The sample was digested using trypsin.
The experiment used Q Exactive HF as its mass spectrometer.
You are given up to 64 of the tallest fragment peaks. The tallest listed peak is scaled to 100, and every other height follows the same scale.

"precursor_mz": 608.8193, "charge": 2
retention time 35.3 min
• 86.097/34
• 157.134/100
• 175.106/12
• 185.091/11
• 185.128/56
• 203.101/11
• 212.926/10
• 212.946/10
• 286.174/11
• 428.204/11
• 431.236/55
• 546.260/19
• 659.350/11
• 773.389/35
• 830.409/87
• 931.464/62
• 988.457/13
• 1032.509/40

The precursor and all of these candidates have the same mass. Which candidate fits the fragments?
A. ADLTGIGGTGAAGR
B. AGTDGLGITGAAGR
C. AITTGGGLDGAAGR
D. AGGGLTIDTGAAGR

The answer is C, AITTGGGLDGAAGR.

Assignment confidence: high
Fragment ions:
* 157.134 = a2
* 830.409 = y10
* 931.464 = y11
* 185.128 = b2
* 431.236 = y5
* 1032.509 = y12
* 773.389 = y9
* 86.097 = immonium L/I
* 546.260 = y6
* 175.106 = int TT-CO
* 659.350 = y7
* 286.174 = b3
* 203.101 = int TT
* 185.091 = int TT-H2O